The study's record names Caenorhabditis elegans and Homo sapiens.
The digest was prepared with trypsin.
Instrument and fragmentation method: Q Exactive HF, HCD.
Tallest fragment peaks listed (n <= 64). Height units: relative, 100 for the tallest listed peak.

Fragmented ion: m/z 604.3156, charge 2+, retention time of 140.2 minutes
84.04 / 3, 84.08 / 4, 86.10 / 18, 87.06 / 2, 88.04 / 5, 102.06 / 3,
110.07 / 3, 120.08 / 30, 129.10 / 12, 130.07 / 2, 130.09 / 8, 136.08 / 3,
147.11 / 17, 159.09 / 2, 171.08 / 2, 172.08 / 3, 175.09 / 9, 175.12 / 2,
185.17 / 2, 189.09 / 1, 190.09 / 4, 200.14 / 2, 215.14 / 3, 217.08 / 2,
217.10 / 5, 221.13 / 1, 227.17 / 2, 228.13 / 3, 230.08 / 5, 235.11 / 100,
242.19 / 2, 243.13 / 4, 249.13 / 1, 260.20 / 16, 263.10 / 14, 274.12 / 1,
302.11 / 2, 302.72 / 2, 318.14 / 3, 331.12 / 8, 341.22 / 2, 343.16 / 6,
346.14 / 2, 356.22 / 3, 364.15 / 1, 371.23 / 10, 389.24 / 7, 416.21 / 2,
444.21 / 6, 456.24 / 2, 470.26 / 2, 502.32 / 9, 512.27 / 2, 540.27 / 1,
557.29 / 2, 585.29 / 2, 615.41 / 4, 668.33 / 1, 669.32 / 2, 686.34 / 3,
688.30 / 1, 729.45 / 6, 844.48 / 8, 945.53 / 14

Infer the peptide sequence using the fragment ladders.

Neutral precursor mass: 1206.617 Da, from m/z 604.3156 at charge 2+.

y series (read from the C-terminus; start 19.018, water plus a proton):
y1 147.11: +128.09 = K
y2 260.20: +113.09 = L/I
y3 389.24: +129.04 = E
y4 502.32: +113.08 = L/I
y5 615.41: +113.09 = L/I
y6 729.45: +114.04 = N
y7 844.48: +115.03 = D
y8 945.53: +101.05 = T
The gap from the last y ion to the whole peptide (MH+) is 262.09, which corresponds to a gap that could be D + F, or M + M

Take a proton (1.007) as the start and read the b series from the N-terminus:
b2 263.10: +262.09 = a gap that could be D + F, or M + M
b3 364.15: +101.05 = T

Together the steps give (262.09 Da)TDNLLELK, with each open stretch written as its mass. Read L as L or I.

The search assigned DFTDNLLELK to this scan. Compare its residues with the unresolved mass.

262.09 Da is DF, whose residues add up to 262.095.
Total: 1206.613 Da calculated, 1206.617 Da from the precursor.

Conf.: 99%
Peak identities: immonium E-H2O at 84.04, immonium K-NH3 at 84.08, immonium L/I at 86.10, immonium N at 87.06, a1 at 88.04, immonium E at 102.06, immonium F at 120.08, y1-H2O at 129.10, y1-NH3 at 130.09, y1 at 147.11, int NL-CO at 200.14, int LE-CO at 215.14, int FT-CO at 221.13, int LL at 227.17, int NL at 228.13, int DN at 230.08, a2 at 235.11, y2-H2O at 242.19, int LE at 243.13, int FT at 249.13, y2 at 260.20, b2 at 263.10, int TDN at 331.12, int NLL at 341.22, int DNL at 343.16, b3-H2O at 346.14, int LLE at 356.22, b3 at 364.15, y3-H2O at 371.23, y3 at 389.24, int TDNL at 444.21, int DNLL at 456.24, int NLLE at 470.26, y4 at 502.32, y5 at 615.41, b6-H2O at 688.30, y6 at 729.45, y7 at 844.48, y8 at 945.53